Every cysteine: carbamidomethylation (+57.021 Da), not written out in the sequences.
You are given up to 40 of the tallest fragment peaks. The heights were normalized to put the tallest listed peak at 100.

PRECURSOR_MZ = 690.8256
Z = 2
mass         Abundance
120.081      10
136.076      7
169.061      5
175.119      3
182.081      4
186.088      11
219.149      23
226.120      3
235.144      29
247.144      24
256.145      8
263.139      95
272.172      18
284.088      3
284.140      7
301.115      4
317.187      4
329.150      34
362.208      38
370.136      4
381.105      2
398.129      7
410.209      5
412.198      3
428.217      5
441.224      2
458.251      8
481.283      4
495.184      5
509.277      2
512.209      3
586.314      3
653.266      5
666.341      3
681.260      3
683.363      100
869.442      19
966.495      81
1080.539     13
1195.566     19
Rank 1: GQDNPWPQWPR
Posterior probability: 99%
Elemental formula: C63H85N19O17
Precursor error: -0.3 ppm
Share of listed intensity explained: 53%
Bonds covered: 9 of 10
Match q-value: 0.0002
Measured neutral mass: 1379.637 Da
Matched peaks: b2-NH3 (169.06) | y1 (175.12) | b2 (186.09) | internal PQ (226.12) | internal PW-CO (256.15) | y2 (272.17) | b3-NH3 (284.09) | internal PW (284.14) | b3 (301.12) | b4-NH3 (398.13) | internal WPQ (412.20) | y3-NH3 (441.22) | y3 (458.25) | b5-NH3 (495.18) | b5 (512.21) | y4 (586.31) | y5-NH3 (666.34) | b6-NH3 (681.26) | y5 (683.36) | y6 (869.44) | y7 (966.50) | y8 (1080.54) | y9 (1195.57)

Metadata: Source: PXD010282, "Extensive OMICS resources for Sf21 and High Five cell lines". The study's record names Spodoptera frugiperda and Trichoplusia ni. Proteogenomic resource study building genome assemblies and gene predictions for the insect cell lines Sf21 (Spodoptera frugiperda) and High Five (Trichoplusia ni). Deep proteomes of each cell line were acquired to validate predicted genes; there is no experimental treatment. Sample details: strain: High Five; material: cells; extract: tryptic peptides, high pH reversed-phase prefractionated; method: MaxQuant Andromeda peak list, HCD FTMS. Cleaved with trypsin. Fragment m/z values are singly charged equivalents where a charge could be assigned, and as recorded otherwise.